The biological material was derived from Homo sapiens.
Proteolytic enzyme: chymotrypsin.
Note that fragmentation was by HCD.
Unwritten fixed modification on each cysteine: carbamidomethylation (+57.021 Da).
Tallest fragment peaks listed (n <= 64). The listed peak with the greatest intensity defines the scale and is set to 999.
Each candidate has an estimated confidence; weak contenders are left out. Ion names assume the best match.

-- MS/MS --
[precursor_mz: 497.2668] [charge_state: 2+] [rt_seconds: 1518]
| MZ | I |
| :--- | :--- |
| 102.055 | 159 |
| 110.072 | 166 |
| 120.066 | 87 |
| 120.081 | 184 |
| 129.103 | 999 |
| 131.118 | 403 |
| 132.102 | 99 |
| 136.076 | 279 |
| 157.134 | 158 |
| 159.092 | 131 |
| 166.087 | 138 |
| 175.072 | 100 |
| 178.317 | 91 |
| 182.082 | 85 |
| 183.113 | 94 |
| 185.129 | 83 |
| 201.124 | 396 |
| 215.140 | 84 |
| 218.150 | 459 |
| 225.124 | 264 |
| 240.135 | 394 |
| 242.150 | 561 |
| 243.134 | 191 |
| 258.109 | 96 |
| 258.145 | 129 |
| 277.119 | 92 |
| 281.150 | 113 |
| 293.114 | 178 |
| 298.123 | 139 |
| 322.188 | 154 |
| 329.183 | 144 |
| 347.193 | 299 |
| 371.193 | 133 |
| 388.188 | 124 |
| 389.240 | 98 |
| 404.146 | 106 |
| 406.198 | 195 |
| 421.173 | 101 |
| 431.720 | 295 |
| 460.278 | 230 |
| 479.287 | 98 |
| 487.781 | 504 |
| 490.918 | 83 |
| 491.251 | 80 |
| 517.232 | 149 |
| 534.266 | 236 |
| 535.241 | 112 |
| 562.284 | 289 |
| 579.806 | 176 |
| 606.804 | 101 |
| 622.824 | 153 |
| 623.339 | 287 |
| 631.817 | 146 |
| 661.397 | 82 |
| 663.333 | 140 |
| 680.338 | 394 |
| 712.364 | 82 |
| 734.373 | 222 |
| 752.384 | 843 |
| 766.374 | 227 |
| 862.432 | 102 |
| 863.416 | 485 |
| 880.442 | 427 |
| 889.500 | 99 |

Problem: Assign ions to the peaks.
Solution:
218.150 → y2 +KA
347.193 → y3 +E
460.278 → y4 +L
623.339 → y5 +Y
752.384 → y6 +E
880.442 → y7 +Q
242.150 → b2 +IQ
371.193 → b3 +E
201.124 → y2-NH3
329.183 → y3-H2O
734.373 → y6-H2O
862.432 → y7-H2O
863.416 → y7-NH3
431.720 → y7-H2O(2+)
225.124 → b2-NH3
517.232 → b4-NH3
215.140 → internal LE-CO
240.135 → internal EK-H2O
243.134 → internal LE
258.109 → internal QE
258.145 → internal EK
293.114 → internal EY
388.188 → internal EYL-H2O
406.198 → internal EYL
421.173 → internal QEY
535.241 → internal EYLE
102.055 → Imm-E
136.076 → Imm-Y

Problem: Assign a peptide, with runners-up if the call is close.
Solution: IQEYLEKA
P(correct): 0.99

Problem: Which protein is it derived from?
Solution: Stromal cell-derived factor 1 (CXCL12, P48061), residues 79 to 86.

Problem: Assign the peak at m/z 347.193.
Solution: mz=347.193; ion=y3; description=the last 3 residues (EKA), charge 1+

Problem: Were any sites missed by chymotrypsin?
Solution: The chain stayed uncut after Y4 and L5, which makes 2.

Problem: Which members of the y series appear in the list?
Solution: y2, y3, y4, y5, y6 and y7.